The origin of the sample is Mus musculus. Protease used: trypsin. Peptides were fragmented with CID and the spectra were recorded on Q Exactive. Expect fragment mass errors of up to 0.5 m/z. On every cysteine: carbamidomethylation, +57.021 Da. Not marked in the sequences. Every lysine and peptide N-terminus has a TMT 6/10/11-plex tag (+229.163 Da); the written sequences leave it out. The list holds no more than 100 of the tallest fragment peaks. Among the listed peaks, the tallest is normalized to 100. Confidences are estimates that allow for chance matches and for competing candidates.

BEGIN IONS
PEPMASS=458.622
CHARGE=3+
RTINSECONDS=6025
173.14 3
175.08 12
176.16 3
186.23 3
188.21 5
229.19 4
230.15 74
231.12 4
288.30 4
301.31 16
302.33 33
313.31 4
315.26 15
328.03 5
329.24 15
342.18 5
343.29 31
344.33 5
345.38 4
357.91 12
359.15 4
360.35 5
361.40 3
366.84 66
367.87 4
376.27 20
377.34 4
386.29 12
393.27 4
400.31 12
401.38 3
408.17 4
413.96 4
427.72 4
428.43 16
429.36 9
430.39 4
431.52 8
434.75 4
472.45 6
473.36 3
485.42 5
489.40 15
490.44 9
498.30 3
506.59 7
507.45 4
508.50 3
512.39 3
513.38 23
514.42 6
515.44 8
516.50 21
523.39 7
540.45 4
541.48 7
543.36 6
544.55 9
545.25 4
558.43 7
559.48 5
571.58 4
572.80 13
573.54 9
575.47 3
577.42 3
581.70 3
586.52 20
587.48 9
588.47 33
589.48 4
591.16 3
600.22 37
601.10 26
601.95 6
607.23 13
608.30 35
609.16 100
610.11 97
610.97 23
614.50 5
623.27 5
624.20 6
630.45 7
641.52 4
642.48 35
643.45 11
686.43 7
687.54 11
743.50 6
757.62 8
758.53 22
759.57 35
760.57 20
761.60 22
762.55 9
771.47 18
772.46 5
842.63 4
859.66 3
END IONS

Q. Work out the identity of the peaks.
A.
- 175.08: y1 +R
- 302.33: y3++ +AK
- 366.84: y4++ +E
- 516.50: y7++ +GLE
- 343.29: b1 +L
- 400.31: b2 +G
- 513.38: b3 +L
- 642.48: b4 +E
- 771.47: b5 +E
- 386.29: b5++
- 842.63: b6 +A
- 600.22: b7++ +K
- 357.91: y4-H2O++
- 315.26: a1
- 485.42: a3
- 401.38: b2 isotope
- 643.45: b4 isotope
- 772.46: b5 isotope

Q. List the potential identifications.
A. LGLEEAKR
Match probability: 99%